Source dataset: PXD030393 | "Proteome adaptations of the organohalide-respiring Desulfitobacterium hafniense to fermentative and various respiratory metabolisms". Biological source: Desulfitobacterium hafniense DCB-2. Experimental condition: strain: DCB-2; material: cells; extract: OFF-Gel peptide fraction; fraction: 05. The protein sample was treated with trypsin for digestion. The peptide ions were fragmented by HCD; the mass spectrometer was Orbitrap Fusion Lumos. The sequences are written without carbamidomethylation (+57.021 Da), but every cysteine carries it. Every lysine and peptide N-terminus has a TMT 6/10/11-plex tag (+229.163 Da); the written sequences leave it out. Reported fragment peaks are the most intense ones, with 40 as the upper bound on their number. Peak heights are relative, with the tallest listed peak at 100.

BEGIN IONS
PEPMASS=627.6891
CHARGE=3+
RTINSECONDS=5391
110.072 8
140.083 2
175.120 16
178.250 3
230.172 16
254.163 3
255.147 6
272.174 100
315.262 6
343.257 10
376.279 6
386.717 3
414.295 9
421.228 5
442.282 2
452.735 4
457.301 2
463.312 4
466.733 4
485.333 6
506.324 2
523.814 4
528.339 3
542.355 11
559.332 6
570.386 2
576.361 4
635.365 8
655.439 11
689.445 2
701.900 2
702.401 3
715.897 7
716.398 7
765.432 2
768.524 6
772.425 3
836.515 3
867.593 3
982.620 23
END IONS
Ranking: {"YIEHCIFLAEK": 0.90}
Mods: only the fixed ones; Calculated mass: 1880.0272 Da; Mass error: +9.7 ppm; Matched intensity: 19%; Bond coverage: 8 of 10; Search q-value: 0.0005; From protein: Uncharacterized protein (Dhaf_4679, B8FXS5); Residues: 176-186; Precursor neutral mass: 1880.045 Da
Explained peaks: 110.072 -> imm. H; 230.172 -> whole tag; 376.279 -> y1; 386.717 -> b4++; 466.733 -> b5++; 506.324 -> b2; 559.332 -> y3-NH3; 576.361 -> y3; 635.365 -> b3; 689.445 -> y4; 772.425 -> b4; 836.515 -> y5